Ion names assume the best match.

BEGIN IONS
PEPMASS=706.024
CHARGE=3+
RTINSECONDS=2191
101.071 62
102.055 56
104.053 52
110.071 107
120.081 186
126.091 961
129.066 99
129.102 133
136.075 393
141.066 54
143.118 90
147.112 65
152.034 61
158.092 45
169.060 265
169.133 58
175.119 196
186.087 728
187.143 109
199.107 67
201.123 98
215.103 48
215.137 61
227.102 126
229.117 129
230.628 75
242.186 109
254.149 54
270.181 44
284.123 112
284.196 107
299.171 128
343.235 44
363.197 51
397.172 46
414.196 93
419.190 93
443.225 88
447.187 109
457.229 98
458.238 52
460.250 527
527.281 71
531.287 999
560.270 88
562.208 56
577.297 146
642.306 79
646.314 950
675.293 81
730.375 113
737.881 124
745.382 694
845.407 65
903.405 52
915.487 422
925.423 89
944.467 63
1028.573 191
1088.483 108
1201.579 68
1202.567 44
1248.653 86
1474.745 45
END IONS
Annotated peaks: 175.119 y1; 363.197 y3; 460.250 y4; 230.628 y4^2; 531.287 y5; 646.314 y6; 745.382 y7; 915.487 y8; 1028.573 y9; 1248.653 y11; 1474.745 y13; 737.881 y13^2; 186.087 b2; 299.171 b3; 414.196 b4; 527.281 b5; 642.306 b6; 925.423 b9; 1088.483 b10; 1201.579 b11; 443.225 y4-NH3; 169.060 b2-NH3; 397.172 b4-NH3; 158.092 a2; 199.107 internal-PE-CO; 201.123 internal-LD-CO; 215.103 internal-VD; 227.102 internal-PE; 229.117 internal-LD; 242.186 internal-K(+42.01)V-CO; 270.181 internal-K(+42.01)V; 284.123 internal-PEG; 284.196 internal-LK(+42.01); 447.187 internal-PEGY; 457.229 internal-LDLD; 560.270 internal-PEGYL; 730.375 internal-PEGYLK(+42.01); 101.071 Imm-Q; 102.055 Imm-E; 126.091 Imm-K(ac)-NH3; 136.075 Imm-Y; 143.118 Imm-K(ac)
Candidate: GQLDLDPEGYLK(+42.01)VDAPSTR
Conf.: confident
Modified residues: acetylation on K12
Molecular formula: C92H146N24O33
Calculated monoisotopic mass: 2115.0484 Da
Intensity explained: 84%
From protein: Thioredoxin reductase (trxB, P52215)
Residues: 250-268
Residues the ladder does not order: G1-Q2, P7-E8, S17-T18

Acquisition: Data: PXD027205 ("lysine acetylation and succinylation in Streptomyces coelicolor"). Sampled organism(s): Streptomyces coelicolor. The sample: strain: M145; material: mycelium cells; medium: TSB with 50 mM glucose; time: log phase, 2 days. The enzyme used for digestion was trypsin. Run on Q Exactive HF-X, fragmented with HCD.